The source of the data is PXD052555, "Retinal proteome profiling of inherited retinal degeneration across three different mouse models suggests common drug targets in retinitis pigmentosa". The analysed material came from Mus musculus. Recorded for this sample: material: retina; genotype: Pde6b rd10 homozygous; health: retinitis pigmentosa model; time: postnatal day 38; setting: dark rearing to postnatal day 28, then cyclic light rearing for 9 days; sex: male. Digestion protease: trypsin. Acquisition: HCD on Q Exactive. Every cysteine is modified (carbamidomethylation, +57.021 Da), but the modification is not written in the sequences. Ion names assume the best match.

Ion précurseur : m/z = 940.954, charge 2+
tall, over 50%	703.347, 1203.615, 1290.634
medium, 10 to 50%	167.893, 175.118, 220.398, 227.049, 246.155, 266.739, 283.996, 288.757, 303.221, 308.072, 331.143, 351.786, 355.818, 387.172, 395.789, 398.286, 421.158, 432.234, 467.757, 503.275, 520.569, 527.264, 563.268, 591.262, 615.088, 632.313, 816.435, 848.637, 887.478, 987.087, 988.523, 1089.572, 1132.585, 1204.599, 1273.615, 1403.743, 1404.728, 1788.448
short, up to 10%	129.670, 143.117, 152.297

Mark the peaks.
y1 175.118, y2 246.155, y3 432.234, y4 503.275, y5 632.313, y6 703.347, y7 816.435, y8 887.478, y9 988.523, y10 1089.572, y11 1203.615, y12 1290.634, y13 1403.743, b3 331.143, b5 591.262, y12-NH3 1273.615, b5-CH4SO 527.264, a2 143.117, a5 563.268, internal CM(ox) 308.072, internal CM(ox)L 421.158

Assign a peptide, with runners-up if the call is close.
1. AVCM(ox)LSNTTAIAEAWAR (confidence 0.99)

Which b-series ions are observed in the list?
b3 and b5.

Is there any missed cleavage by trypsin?
No, none.